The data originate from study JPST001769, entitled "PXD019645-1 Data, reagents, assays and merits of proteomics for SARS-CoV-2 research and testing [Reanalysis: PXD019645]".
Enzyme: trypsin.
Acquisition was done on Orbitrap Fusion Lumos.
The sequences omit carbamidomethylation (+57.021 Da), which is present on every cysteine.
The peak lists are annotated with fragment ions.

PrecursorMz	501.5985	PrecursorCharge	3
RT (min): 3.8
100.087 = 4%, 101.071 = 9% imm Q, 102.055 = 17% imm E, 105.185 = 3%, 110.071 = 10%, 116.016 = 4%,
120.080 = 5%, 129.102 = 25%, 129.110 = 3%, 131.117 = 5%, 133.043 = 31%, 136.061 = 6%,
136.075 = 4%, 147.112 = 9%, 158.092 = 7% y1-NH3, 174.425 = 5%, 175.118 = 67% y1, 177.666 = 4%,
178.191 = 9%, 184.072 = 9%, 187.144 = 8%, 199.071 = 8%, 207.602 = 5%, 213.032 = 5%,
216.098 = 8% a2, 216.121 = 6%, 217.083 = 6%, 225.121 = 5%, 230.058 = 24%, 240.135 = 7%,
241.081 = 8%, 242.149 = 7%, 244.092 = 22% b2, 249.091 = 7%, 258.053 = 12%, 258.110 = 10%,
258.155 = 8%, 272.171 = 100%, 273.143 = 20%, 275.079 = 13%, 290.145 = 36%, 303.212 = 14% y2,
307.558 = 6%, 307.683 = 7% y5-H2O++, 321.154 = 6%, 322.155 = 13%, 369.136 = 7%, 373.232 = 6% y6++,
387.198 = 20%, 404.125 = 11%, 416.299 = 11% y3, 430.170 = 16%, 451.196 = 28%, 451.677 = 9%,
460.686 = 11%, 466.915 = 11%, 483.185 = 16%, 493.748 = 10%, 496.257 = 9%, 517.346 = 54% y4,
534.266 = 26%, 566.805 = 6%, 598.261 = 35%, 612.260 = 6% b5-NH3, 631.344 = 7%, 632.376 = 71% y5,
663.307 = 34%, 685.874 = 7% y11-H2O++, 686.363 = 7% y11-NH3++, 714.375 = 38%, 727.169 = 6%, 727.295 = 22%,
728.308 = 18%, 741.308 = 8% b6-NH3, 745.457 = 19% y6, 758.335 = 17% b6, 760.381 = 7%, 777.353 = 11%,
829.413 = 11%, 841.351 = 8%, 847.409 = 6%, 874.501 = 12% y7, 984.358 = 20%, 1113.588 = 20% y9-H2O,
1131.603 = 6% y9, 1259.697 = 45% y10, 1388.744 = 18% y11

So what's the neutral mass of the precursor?
That works out to 1501.774 Da: (m/z − 1.00728) × 3.

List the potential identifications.
NEKEQELDTLKR (confidence 99%)

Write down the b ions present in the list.
b2 and b6.

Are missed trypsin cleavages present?
After K3 and K11; 2 in total.

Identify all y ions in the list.
y1, y2, y3, y4, y5, y6, y7, y9, y10 and y11.